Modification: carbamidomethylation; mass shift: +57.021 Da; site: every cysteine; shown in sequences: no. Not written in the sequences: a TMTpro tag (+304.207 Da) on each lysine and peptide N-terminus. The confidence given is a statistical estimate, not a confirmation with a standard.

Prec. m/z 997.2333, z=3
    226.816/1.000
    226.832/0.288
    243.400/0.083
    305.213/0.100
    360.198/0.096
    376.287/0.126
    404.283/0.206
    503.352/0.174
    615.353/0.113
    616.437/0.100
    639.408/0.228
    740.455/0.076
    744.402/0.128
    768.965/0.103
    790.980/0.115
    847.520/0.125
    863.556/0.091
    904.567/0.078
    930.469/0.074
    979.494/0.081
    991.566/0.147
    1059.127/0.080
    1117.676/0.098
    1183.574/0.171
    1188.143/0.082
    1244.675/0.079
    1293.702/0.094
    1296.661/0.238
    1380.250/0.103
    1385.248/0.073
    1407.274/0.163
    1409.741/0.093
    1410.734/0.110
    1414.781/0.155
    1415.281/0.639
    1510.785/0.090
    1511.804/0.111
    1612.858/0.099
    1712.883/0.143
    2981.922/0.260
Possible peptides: {"VVINKDTTTIID(-18.01)GVGEEAAIQGR": "85%"}
PTMs: dehydration on D12; Chemical formula: C118[13C]14H223N31[15N]4O42; Mass error: +1.3 ppm; Share of listed intensity explained: 44%; Neutral mass: 2988.678 Da
Annotation:
- intact tag, 305.213
- y3, 360.198
- a1, 376.287
- b1, 404.283
- b2, 503.352
- y6, 615.353
- b3, 616.437
- b6^2+, 639.408
- b8^2+, 740.455
- y7, 744.402
- b9^2+, 790.980
- b10^2+, 847.520
- y9, 930.469
- precursor-NH3^3+, 991.566
- b15^2+, 1059.127
- y12, 1183.574
- y22^2+, 1293.702
- y13, 1296.661
- y14, 1409.741
- y14 13C, 1410.734
- y15, 1510.785
- y17, 1712.883

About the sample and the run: The digestion used trypsin. These spectra were measured on Orbitrap Fusion Lumos.